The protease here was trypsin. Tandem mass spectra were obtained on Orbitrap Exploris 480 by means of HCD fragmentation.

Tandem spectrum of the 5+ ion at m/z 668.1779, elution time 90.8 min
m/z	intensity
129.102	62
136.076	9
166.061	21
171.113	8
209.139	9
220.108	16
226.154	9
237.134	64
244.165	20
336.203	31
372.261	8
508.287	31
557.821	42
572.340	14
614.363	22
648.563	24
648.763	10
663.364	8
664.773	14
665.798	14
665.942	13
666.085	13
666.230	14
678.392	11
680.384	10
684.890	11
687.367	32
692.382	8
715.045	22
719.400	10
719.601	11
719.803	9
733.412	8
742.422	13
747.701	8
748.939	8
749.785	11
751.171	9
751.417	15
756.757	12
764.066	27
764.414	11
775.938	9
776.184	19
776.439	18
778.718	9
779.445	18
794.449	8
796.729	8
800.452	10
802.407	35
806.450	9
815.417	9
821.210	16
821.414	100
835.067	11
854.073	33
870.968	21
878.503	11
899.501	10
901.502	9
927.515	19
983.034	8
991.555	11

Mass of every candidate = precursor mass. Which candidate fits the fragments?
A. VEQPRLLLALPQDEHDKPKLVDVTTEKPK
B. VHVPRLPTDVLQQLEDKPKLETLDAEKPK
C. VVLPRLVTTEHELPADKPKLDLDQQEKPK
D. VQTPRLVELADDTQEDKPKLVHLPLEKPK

B, that is, VHVPRLPTDVLQQLEDKPKLETLDAEKPK.

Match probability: 0.99
Annotated peaks: b2 (237.13), y1-H2O (129.10), b10²⁺ (557.82), y6 (687.37), b3 (336.20), b9²⁺ (508.29), b11²⁺ (614.36), y15²⁺ (870.97), y2 (244.17), y16²⁺ (927.52), parent-NH3⁵⁺ (664.77), y5 (572.34), b13²⁺ (742.42), b12²⁺ (678.39), y12²⁺ (684.89), y7 (800.45), a2 (209.14), y14²⁺ (806.45), y8 (901.50), y2-H2O (226.15), y3 (372.26), y17-NH3²⁺ (983.03), b13-H2O²⁺ (733.41), y13²⁺ (748.94)